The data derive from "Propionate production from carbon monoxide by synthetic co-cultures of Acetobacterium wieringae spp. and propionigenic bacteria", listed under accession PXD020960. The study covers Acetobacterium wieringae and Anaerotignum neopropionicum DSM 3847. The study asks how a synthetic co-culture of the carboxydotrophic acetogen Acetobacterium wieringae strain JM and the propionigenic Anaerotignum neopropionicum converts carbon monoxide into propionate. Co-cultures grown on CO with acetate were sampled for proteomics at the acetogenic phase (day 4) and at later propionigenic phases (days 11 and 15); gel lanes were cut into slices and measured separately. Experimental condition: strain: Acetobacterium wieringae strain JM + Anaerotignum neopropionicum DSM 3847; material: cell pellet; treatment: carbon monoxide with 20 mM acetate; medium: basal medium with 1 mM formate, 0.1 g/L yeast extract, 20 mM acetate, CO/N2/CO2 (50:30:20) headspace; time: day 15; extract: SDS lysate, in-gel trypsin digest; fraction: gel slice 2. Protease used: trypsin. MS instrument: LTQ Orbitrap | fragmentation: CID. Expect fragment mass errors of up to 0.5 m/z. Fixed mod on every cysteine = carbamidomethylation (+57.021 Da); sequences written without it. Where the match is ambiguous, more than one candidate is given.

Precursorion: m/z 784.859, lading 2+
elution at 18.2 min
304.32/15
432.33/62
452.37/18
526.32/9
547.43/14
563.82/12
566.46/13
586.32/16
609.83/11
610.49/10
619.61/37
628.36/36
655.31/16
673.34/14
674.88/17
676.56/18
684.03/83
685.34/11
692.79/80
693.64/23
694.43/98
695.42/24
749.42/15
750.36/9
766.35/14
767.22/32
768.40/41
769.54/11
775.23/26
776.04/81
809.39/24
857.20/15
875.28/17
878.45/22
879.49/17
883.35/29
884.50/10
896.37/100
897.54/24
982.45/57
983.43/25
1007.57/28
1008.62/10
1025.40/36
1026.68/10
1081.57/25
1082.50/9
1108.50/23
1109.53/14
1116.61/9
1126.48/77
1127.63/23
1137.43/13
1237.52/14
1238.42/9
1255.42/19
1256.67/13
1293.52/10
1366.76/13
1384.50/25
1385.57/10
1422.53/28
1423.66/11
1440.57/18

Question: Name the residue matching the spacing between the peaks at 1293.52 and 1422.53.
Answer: Observed difference: 129.01. Matching residue: glutamate (E). Residue mass: 129.04.

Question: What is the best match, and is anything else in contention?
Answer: AIEETESDFDREK
Chance of being right: 0.99

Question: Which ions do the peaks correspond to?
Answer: 432.33 = y3, 526.32 = b5-18, 563.82 = y9^2, 628.36 = y10^2, 655.31 = b6-18, 673.34 = b6, 692.79 = y11^2, 694.43 = y5, 695.42 = y5 M+1, 749.42 = y12^2, 776.04 = p-18^2, 809.39 = y6, 875.28 = b8, 896.37 = y7, 897.54 = y7 M+1, 1025.40 = y8, 1108.50 = y9-18, 1109.53 = y9-18 M+1, 1126.48 = y9, 1127.63 = y9 M+1, 1137.43 = b10, 1237.52 = y10-18, 1238.42 = y10-18 M+1, 1255.42 = y10, 1293.52 = b11, 1384.50 = y11, 1385.57 = y11 M+1, 1422.53 = b12, 1423.66 = b12 M+1

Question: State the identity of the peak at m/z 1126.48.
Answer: The annotation at m/z 1126.48 is y9, which stands for the last 9 residues (TESDFDREK), charge 1+.